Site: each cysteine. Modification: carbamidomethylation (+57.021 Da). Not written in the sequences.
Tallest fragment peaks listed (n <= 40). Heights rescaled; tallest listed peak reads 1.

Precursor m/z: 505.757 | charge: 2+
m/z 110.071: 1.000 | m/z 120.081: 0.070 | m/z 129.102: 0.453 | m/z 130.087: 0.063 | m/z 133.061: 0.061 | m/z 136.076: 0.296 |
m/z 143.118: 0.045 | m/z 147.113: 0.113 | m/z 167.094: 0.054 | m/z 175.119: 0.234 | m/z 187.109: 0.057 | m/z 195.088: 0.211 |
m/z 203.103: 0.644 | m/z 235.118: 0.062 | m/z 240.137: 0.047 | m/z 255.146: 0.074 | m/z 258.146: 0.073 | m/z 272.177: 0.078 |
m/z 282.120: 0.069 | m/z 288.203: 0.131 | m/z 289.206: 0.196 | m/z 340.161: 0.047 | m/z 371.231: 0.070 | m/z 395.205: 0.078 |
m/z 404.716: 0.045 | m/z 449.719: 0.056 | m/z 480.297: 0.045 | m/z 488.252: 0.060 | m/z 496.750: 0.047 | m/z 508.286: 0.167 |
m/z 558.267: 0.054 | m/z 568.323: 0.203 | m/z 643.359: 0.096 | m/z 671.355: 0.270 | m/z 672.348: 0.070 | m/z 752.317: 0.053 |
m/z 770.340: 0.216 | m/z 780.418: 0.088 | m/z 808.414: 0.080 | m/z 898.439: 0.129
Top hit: HGSIIYHPS (confident, 99%)
Modified residues: none; Calculated mass: 1009.4981 Da; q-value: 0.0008; Neutral mass: 1009.499 Da; Specificity: one end was not made by the enzyme
Peaks accounted for: 110.07 immonium H, 136.08 immonium Y, 167.09 a2+, 195.09 b2+, 203.10 y2+, 235.12 internal HP, 240.14 internal GSI-H2O, 258.15 internal GSI, 282.12 b3+, 340.16 y3+, 371.23 internal GSII, 395.21 b4+, 480.30 a5+, 496.75 parent-H2O++, 508.29 b5+, 643.36 a6+, 671.36 b6+, 780.42 a7+, 808.41 b7+

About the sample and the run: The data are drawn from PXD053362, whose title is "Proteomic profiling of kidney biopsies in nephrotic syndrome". The sample was taken from Homo sapiens. Experimental condition: material: laser-microdissected kidney biopsy tissue (FFPE); clinical group: idiopathic nephrotic syndrome. The protease used was trypsin. Tandem mass spectra were obtained on Orbitrap Exploris 480 by means of HCD fragmentation.